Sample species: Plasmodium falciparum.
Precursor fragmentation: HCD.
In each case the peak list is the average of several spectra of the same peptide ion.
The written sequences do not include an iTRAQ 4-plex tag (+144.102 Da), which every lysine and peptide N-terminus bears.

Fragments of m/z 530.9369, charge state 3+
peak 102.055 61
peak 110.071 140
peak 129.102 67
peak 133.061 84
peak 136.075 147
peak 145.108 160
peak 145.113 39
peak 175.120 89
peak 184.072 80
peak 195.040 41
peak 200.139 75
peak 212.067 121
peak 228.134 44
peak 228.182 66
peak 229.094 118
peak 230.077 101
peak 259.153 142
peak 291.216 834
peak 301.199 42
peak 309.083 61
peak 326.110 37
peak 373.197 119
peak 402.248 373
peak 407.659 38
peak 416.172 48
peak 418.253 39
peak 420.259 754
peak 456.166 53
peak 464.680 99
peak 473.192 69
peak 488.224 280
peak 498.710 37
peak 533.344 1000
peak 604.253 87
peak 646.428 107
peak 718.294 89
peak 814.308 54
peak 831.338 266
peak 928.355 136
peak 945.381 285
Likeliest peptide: NNDDNNNIIEK
Certainty: firm
Close rivals: -
Modified residues: only the fixed ones
Calculated monoisotopic mass: 1589.7889 Da
Intensity explained: 76%
Bonds covered: 8 of 10
Residues whose order the peaks leave open: D4-N6
Peak labels:
  291.216 y(1)
  420.259 y(2)
  533.344 y(3)
  646.428 y(4)
  259.153 b(1)
  373.197 b(2)
  488.224 b(3)
  831.338 b(6)
  945.381 b(7)
  402.248 y(2)-H2O
  814.308 b(6)-NH3
  928.355 b(7)-NH3
  200.139 internal-NI-CO
  228.134 internal-NI
  229.094 internal-NN
  230.077 internal-ND
  102.055 immonium E
  145.108 intact tag